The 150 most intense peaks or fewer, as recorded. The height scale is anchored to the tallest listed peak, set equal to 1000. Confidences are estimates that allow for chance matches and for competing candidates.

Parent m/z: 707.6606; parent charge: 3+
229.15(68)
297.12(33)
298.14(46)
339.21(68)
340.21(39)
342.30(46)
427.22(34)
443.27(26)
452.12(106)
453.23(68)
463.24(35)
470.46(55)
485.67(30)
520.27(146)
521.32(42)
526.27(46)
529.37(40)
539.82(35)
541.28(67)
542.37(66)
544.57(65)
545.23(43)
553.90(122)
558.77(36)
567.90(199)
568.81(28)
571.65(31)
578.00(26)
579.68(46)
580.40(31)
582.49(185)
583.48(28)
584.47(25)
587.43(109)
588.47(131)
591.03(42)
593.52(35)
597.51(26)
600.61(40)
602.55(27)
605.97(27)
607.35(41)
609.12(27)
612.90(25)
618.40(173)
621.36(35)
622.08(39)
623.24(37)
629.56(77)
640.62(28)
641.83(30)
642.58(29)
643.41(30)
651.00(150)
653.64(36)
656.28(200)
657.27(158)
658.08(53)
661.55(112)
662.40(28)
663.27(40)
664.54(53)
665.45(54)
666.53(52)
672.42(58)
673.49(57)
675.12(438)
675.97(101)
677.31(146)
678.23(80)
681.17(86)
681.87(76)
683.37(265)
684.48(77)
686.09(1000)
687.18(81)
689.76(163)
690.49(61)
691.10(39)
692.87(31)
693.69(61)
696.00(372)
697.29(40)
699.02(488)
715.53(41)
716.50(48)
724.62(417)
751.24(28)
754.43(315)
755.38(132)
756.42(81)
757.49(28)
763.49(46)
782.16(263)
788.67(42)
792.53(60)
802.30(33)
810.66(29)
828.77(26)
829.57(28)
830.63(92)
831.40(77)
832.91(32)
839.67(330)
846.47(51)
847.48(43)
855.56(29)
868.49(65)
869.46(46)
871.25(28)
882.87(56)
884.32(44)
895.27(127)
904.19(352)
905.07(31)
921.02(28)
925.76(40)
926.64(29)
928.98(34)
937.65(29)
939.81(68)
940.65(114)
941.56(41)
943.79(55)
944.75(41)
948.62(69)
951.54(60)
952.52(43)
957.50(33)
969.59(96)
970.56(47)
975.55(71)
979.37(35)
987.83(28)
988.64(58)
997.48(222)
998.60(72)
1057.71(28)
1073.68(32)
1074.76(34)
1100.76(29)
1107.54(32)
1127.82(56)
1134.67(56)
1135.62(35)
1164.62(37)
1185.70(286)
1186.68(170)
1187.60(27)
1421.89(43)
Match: QWEDDVLTHGWAYGTGGTK - high, 99%
PTMs: none | Molecular formula: C95H133N25O31 | Theoretical neutral mass: 2119.9599 Da | Bond coverage: 13 of 18 | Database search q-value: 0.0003 | Protein: Uncharacterized NAD(P)H oxidoreductase YrkL (yrkL, P54439) | Residues: 77-95 | Species: Bacillus subtilis | Precursor neutral mass: 2119.960 Da
Labelled peaks: [(463.24, "y5"), (520.27, "y6"), (521.32, "y6 isotope"), (567.90, "y11++"), (582.49, "b10-H2O++"), (618.40, "y12++"), (656.28, "b5-H2O"), (675.12, "y13++"), (683.37, "y7"), (724.62, "y14++"), (754.43, "y8"), (755.38, "y8 isotope"), (782.16, "y15++"), (839.67, "y16++"), (895.27, "y17-H2O++ or y17-NH3++"), (904.19, "y17++"), (940.65, "y9"), (941.56, "y9 isotope"), (969.59, "b8-H2O"), (970.56, "b8-H2O isotope"), (997.48, "y10"), (998.60, "y10 isotope"), (1134.67, "y11"), (1135.62, "y11 isotope")]

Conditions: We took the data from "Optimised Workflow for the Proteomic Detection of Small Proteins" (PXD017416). The sample derives from Bacillus subtilis subsp. subtilis str. 168. The sample: strain: 168 trp+; material: cells; extract: Lys-C digest; method: LTQ Orbitrap Elite, CID. The technique used to fragment the peptides was CID. The fragment scans are low resolution (about ±0.5 m/z).